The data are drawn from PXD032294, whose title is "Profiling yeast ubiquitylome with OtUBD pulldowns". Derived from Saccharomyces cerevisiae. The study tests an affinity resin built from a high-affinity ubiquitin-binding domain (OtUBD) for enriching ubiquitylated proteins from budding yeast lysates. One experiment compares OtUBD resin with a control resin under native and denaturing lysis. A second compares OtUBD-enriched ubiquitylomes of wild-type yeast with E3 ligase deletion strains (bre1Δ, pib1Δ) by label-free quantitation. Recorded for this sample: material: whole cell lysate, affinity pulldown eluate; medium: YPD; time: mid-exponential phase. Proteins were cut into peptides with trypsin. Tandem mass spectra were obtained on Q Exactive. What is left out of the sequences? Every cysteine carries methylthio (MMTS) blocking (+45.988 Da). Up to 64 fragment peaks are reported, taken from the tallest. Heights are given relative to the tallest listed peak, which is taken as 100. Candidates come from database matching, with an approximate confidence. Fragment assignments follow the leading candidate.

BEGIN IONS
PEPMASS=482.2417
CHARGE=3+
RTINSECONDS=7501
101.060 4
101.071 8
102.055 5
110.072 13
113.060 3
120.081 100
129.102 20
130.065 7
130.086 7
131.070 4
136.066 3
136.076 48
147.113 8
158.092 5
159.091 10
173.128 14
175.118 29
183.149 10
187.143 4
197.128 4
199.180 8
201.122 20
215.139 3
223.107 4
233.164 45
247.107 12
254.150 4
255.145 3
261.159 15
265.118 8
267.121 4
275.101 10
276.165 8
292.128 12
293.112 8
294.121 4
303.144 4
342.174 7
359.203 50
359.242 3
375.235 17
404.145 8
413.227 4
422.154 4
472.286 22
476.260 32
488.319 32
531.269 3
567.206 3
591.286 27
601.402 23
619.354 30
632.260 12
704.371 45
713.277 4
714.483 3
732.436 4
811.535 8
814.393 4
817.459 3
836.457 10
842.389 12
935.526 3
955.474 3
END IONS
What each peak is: 175.12: y1 +R | 359.20: y3 +PS | 472.29: y4 +I | 619.35: y5 +F | 732.44: y6 +I | 293.11: b2 +EY | 422.15: b3 +E | 713.28: b5 +YQ | 158.09: y1-NH3 | 342.17: y3-NH3 | 275.10: b2-H2O | 404.15: b3-H2O | 567.21: b4-H2O | 102.06: a1 | 265.12: a2 | 233.16: IF-CO internal | 261.16: IF internal | 292.13: YQ internal | 101.07: immonium Q | 120.08: immonium F | 136.08: immonium Y
Assignment: EYEYQIFIPSR, confident, 99%
Share of listed intensity explained: 50%; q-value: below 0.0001; Measured neutral mass: 1443.703 Da